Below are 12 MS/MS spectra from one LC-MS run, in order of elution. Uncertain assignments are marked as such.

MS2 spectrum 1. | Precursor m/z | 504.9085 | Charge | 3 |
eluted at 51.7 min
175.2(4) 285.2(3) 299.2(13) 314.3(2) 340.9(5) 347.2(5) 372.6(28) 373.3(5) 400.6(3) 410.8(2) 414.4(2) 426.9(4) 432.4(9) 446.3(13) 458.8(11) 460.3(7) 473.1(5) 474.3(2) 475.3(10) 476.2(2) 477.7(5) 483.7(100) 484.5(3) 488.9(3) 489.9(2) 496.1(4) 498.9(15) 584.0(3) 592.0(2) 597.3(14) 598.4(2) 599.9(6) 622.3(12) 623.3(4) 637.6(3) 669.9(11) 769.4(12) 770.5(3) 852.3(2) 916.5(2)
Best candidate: [TMT6plex]-TEHM[Oxidation]FFQGDR [0.99]
Elemental formula: C63[13C]4H98N17[15N]O20S; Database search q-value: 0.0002; Protein match: pyruvate, phosphate dikinase (PAPYR_9710, A0ABQ8UCJ7); Observed mass: 1511.704 Da
Peak assignments:
175.2 → y1
347.2 → y3
475.3 → y4
622.3 → y5
769.4 → y6
916.5 → y7
458.8 → y7²⁺
592.0 → y9²⁺
460.3 → b2
597.3 → b3
299.2 → b3²⁺
372.6 → b4²⁺
446.3 → b5²⁺
669.9 → b9²⁺
432.4 → a2
498.9 → precursor-H2O³⁺
476.2 → y4 iso1
598.4 → b3 iso1
623.3 → y5 iso1
770.5 → y6 iso1

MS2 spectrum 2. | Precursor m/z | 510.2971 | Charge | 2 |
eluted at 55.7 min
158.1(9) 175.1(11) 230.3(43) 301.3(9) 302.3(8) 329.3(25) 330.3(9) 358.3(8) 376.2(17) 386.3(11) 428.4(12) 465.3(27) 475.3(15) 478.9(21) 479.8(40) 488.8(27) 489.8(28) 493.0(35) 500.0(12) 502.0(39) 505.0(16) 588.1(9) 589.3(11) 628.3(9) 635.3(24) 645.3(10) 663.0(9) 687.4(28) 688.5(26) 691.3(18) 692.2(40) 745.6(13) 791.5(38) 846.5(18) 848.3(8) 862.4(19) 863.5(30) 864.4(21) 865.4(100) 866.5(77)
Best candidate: [TMT6plex]-VVC[Carbamidomethyl]VGTR [0.90]
Elemental formula: C40[13C]4H79N12[15N]O12S; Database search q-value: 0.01; Protein match: ZZ-type domain-containing protein (PAPYR_6904, A0ABQ8UJT9); Observed mass: 1018.580 Da
Peak assignments:
175.1 → y1
691.3 → y6
329.3 → b1
428.4 → b2
588.1 → b3
687.4 → b4
158.1 → y1-NH3
301.3 → a1

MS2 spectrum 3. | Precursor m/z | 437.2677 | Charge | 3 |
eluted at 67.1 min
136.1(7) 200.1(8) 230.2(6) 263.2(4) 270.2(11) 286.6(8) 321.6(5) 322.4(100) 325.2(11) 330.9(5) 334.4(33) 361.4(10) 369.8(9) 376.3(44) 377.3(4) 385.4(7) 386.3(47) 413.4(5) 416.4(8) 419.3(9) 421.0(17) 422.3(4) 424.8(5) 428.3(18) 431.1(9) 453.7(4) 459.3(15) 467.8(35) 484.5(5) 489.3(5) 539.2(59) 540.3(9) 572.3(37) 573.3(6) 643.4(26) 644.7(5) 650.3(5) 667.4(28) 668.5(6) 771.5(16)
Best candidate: [TMT6plex]-TQIAQYK[TMT6plex] [0.99]
Elemental formula: C54[13C]8H102N12[15N]2O16; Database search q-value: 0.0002; Protein match: Ubiquitin-activating enzyme E1 1 (PAPYR_214, A0ABQ8UWM5); Observed mass: 1308.781 Da
Peak assignments:
376.3 → y1
539.2 → y2
270.2 → y2²⁺
667.4 → y3
334.4 → y3²⁺
369.8 → y4²⁺
459.3 → b2
572.3 → b3
643.4 → b4
322.4 → b4²⁺
771.5 → b5
386.3 → b5²⁺
467.8 → b6²⁺
361.4 → y4-NH3²⁺
136.1 → Imm-Y
540.3 → y2 iso1
573.3 → b3 iso1
668.5 → y3 iso1

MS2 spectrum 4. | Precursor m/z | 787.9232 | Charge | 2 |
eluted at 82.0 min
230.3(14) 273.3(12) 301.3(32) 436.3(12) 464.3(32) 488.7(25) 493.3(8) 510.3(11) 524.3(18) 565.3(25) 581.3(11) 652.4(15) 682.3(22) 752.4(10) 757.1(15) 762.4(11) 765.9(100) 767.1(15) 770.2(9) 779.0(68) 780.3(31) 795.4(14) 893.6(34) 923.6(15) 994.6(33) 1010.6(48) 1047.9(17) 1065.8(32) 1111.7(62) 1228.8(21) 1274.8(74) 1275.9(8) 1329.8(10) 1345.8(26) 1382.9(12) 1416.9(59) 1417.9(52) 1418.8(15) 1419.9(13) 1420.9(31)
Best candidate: [TMT6plex]-AYTSQLTAYTAR [0.99]
Elemental formula: C67[13C]4H112N17[15N]O22; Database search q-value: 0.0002; Protein match: Tenascin (PAPYR_951, A0ABQ8UT77); Observed mass: 1573.832 Da
Peak assignments:
510.3 → y4
581.3 → y5
682.3 → y6
795.4 → y7
923.6 → y8
1010.6 → y9
1111.7 → y10
1274.8 → y11
301.3 → b1
464.3 → b2
565.3 → b3
652.4 → b4
780.3 → b5
893.6 → b6
994.6 → b7
1065.8 → b8
1228.8 → b9
1329.8 → b10
493.3 → y4-NH3
762.4 → b5-H2O
1382.9 → b11-H2O
273.3 → a1
436.3 → a2
752.4 → a5
779.0 → precursor-H2O²⁺
1275.9 → y11 iso1

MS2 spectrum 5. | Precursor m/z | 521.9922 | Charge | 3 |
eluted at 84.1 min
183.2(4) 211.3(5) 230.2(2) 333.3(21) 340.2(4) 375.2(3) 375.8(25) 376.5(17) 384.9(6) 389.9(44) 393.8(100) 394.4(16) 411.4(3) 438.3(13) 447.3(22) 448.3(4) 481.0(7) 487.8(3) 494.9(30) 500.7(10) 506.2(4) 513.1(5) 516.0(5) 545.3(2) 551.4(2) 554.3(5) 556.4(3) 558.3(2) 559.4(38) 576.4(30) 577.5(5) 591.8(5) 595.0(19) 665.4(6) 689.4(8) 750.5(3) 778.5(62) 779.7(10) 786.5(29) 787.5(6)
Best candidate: [TMT6plex]-AHLGGLPLEAK[TMT6plex] [0.99]
Elemental formula: C66[13C]8H124N16[15N]2O18; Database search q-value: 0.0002; Observed mass: 1562.955 Da
Peak assignments:
447.3 → y2
576.4 → y3
689.4 → y4
786.5 → y5
393.8 → y5²⁺
551.4 → b3
665.4 → b5
333.3 → b5²⁺
778.5 → b6
389.9 → b6²⁺
494.9 → b8²⁺
559.4 → b9²⁺
595.0 → b10²⁺
558.3 → y3-H2O
438.3 → b2 or b7²⁺
448.3 → y2 iso1
577.5 → y3 iso1
779.7 → b6 iso1
787.5 → y5 iso1

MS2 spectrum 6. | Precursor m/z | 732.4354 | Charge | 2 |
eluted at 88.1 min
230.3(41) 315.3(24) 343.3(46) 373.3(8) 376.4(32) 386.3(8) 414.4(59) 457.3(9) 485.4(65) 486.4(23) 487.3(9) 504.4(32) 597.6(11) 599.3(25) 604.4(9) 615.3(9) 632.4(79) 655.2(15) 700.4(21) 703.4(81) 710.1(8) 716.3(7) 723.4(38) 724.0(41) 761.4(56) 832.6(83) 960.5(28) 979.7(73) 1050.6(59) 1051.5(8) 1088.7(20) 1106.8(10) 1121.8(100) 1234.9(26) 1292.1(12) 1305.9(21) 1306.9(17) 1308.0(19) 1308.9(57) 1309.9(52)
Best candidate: [TMT6plex]-LAAFEAQQK[TMT6plex] [0.99]
Elemental formula: C61[13C]8H112N14[15N]2O18; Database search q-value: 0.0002; Protein match: Pre-mRNA-splicing factor SPF27 (PAPYR_6316, A0ABQ8UFJ7); Observed mass: 1462.856 Da
Peak assignments:
376.4 → y1
504.4 → y2
703.4 → y4
832.6 → y5
979.7 → y6
1050.6 → y7
1121.8 → y8
343.3 → b1
414.4 → b2
485.4 → b3
761.4 → b5
960.5 → b7
1088.7 → b8
315.3 → a1
386.3 → a2
457.3 → a3
632.4 → y3 or b4
723.4 → precursor-H2O²⁺
1051.5 → y7 iso1

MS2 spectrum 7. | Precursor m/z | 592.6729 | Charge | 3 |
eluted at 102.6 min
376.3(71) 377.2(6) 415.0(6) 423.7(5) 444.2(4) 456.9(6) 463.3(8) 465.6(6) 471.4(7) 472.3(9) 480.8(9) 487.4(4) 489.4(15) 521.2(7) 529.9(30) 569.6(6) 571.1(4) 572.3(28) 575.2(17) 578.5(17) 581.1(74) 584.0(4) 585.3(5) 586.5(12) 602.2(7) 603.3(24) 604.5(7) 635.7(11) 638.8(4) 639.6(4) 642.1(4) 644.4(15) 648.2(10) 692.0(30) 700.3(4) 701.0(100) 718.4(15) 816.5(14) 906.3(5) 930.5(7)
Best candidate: [TMT6plex]-LQTPFNQDNLK[TMT6plex] [0.99]
Elemental formula: C74[13C]8H132N18[15N]2O23; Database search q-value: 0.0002; Protein match: Dynein heavy chain 17 (PAPYR_7802, A0ABQ8UEL3); Observed mass: 1774.997 Da
Peak assignments:
376.3 → y1
489.4 → y2
718.4 → y4
423.7 → y5²⁺
480.8 → y6²⁺
572.3 → b3
816.5 → b5
930.5 → b6
529.9 → b7²⁺
701.0 → b10²⁺
578.5 → b8-H2O²⁺
692.0 → b10-H2O²⁺
603.3 → y3 or y8²⁺
644.4 → b9²⁺ or y9-H2O²⁺
377.2 → y1 iso1

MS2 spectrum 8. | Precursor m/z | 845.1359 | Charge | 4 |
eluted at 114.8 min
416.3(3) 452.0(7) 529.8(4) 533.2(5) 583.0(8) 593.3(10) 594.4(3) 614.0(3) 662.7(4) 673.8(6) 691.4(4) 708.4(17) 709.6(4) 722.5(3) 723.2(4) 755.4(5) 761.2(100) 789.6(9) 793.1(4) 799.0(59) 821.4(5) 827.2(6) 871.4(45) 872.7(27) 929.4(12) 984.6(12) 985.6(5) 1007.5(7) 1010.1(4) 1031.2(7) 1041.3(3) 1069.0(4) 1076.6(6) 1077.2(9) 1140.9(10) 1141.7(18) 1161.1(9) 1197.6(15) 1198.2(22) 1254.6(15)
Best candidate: [TMT6plex]-EYHGDAYVC[Carbamidomethyl]PHC[Carbamidomethyl]EGNFDLIYDYAAIR [0.99]
Elemental formula: C148[13C]4H214N37[15N]O46S2; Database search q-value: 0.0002; Protein match: Threonine synthase (PAPYR_2661, A0ABQ8UNS8); Observed mass: 3376.514 Da
Peak assignments:
593.3 → y5
708.4 → y6
871.4 → y7
984.6 → y8
416.3 → b5²⁺
452.0 → b6²⁺
533.2 → b7²⁺
583.0 → b8²⁺
662.7 → b9²⁺
1010.1 → b15²⁺
1140.9 → b17²⁺
761.2 → b17³⁺
1197.6 → b18²⁺
799.0 → b18³⁺
929.4 → b21³⁺
691.4 → y6-NH3
821.4 → y14-H2O²⁺
594.4 → y5 iso1
709.6 → y6 iso1
985.6 → y8 iso1

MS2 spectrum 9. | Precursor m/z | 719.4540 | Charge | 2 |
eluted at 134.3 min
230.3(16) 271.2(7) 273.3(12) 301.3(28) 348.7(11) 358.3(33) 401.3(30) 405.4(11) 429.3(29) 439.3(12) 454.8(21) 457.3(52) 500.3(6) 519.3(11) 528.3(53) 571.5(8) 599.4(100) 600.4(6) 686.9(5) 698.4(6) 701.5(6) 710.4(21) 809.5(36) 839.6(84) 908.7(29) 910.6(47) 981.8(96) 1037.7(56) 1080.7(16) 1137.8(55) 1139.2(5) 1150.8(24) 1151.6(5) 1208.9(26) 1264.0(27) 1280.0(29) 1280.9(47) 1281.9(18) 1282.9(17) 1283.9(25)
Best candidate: [TMT6plex]-AGVAAPLVELLR [0.99]
Elemental formula: C63[13C]4H117N16[15N]O17; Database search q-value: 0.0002; Observed mass: 1436.893 Da
Peak assignments:
401.3 → y3
839.6 → y7
910.6 → y8
981.8 → y9
1080.7 → y10
1137.8 → y11
301.3 → b1
358.3 → b2
457.3 → b3
528.3 → b4
599.4 → b5
809.5 → b7
908.7 → b8
1037.7 → b9
1150.8 → b10
1264.0 → b11
271.2 → y2-NH3
439.3 → b3-H2O
273.3 → a1
429.3 → a3
500.3 → a4
571.5 → a5
710.4 → precursor-H2O²⁺
600.4 → b5 iso1

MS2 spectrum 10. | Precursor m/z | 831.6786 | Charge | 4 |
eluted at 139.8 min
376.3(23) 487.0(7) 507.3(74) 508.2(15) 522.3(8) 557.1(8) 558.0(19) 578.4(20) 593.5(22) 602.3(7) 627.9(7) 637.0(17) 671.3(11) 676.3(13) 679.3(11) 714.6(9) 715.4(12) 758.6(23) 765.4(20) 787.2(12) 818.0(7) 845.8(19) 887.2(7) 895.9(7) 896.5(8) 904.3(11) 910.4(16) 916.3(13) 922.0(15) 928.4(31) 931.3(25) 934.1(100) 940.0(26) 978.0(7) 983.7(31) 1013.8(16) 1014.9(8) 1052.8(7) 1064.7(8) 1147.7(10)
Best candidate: [TMT6plex]-LMSPANEAAASSSSGVNTQAILDEATAMK[TMT6plex] [0.60]
Observed mass: 3322.685 Da
Peak assignments:
376.3 → y1
507.3 → y2
578.4 → y3
679.3 → y4
818.0 → y13²⁺
895.9 → y15²⁺
522.3 → b8²⁺
558.0 → b9²⁺
593.5 → b10²⁺
637.0 → b11²⁺
845.8 → b16²⁺
1052.8 → b20²⁺
887.2 → y15-H2O²⁺
758.6 → b14-H2O²⁺
787.2 → b15-H2O²⁺
508.2 → y2 iso1

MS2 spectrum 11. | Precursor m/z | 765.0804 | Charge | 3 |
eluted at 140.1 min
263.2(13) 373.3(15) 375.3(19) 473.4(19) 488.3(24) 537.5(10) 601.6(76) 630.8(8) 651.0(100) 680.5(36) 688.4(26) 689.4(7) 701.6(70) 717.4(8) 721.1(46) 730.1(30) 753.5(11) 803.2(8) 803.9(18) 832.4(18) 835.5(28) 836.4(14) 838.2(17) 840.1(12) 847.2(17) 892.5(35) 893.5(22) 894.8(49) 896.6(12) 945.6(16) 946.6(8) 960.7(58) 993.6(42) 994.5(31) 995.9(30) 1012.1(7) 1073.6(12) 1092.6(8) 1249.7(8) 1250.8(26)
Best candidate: [TMT6plex]-TESGLDLQQVTGFSIIAER [0.99]
Elemental formula: C97[13C]4H166N25[15N]O34; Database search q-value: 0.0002; Protein match: DNA-directed RNA polymerase (PAPYR_13496, A0ABQ8U6H2); Observed mass: 2292.219 Da
Peak assignments:
375.3 → y3
488.3 → y4
688.4 → y6
835.5 → y7
892.5 → y8
993.6 → y9
1092.6 → y10
717.4 → b5
832.4 → b6
945.6 → b7
473.4 → b7²⁺
1073.6 → b8
537.5 → b8²⁺
601.6 → b9²⁺
651.0 → b10²⁺
701.6 → b11²⁺
730.1 → b12²⁺
803.9 → b13²⁺
847.2 → b14²⁺
995.9 → b17²⁺
721.1 → b12-H2O²⁺
838.2 → b14-H2O²⁺
894.8 → b15-H2O²⁺
836.4 → y7 iso1
893.5 → y8 iso1
946.6 → b7 iso1
994.5 → y9 iso1

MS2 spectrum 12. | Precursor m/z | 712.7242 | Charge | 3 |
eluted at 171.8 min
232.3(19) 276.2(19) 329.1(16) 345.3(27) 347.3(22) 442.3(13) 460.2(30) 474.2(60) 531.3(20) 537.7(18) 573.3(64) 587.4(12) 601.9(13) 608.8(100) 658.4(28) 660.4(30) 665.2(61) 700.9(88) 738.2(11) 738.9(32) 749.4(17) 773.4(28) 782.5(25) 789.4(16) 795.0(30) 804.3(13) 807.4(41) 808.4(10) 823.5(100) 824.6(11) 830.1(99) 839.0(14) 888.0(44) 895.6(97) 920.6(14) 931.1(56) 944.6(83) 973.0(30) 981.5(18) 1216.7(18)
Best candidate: [TMT6plex]-MLIDQEDAALFSLLATR [0.99]
Elemental formula: C92[13C]4H159N22[15N]O29S; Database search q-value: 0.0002; Protein match: Suppressor of Mek1 (PAPYR_10055, A0ABQ8U9P0); Observed mass: 2135.151 Da
Peak assignments:
276.2 → y2
347.3 → y3
460.2 → y4
573.3 → y5
660.4 → y6
807.4 → y7
920.6 → y8
474.2 → b2
587.4 → b3
1216.7 → b9
608.8 → b9²⁺
665.2 → b10²⁺
738.9 → b11²⁺
782.5 → b12²⁺
839.0 → b13²⁺
895.6 → b14²⁺
931.1 → b15²⁺
981.5 → b16²⁺
329.1 → y3-H2O
442.3 → y4-H2O
789.4 → y7-H2O
773.4 → b12-H2O²⁺
830.1 → b13-H2O²⁺
973.0 → b16-H2O²⁺ or b16-NH3²⁺
808.4 → y7 iso1

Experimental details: The sample originates from Paratrimastix pyriformis. Experimental condition: material: cells; tmt channels: differential centrifugation subcellular fractions (LOPIT). Proteins were cut into peptides with trypsin. Run on Orbitrap Fusion, fragmented with CID. The fragment scans are low resolution (about ±0.5 m/z).